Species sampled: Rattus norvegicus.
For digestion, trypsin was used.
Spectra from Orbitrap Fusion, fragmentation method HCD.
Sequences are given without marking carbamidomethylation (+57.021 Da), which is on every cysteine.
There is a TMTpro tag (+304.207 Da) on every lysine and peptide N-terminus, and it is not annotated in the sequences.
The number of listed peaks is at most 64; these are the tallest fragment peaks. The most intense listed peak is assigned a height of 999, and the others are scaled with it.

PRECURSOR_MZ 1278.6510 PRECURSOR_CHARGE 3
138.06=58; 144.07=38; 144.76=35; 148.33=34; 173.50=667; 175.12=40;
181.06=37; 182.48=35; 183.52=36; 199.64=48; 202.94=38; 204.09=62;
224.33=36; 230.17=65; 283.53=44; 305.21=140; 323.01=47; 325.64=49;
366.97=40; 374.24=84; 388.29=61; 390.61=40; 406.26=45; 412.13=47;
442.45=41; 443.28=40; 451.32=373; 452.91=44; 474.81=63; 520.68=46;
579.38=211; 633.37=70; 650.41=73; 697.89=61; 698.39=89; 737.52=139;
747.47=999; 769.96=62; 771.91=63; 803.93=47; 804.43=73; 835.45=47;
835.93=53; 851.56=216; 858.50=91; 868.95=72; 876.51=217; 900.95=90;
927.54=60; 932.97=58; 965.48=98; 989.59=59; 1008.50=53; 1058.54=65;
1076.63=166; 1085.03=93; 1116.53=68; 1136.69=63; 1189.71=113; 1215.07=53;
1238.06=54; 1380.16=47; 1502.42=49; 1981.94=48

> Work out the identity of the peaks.
451.32 → y1 +K
579.38 → y2 +Q
650.41 → y3 +A
747.47 → y4 +P
374.24 → y4^2
876.51 → y5 +E
989.59 → y6 +L
1076.63 → y7 +S
1189.71 → y8 +L
737.52 → b1 +K
851.56 → b2 +N
474.81 → b3^2 +P
1136.69 → b5 +ST
633.37 → b6^2 +E
697.89 → b7^2 +E
835.93 → b9^2 +M[Oxidation]E
1008.50 → b12^2 +EES
1116.53 → b14^2 +TD
858.50 → y5-H2O
305.21 → tag ion
698.39 → b7^2 13C

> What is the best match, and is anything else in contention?
KNPSTEEM[Oxidation]EEESTDENGLLSLEPAQK
Assignment confidence: very high, 99%

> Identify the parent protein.
Cell surface glycoprotein MUC18 (Mcam, Q9EPF2), residues 289 to 314.

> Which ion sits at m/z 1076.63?
For m/z 1076.63, the assignment is y7: the last 7 residues (SLEPAQK), charge 1+.

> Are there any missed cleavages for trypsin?
The peptide has 1, after K1.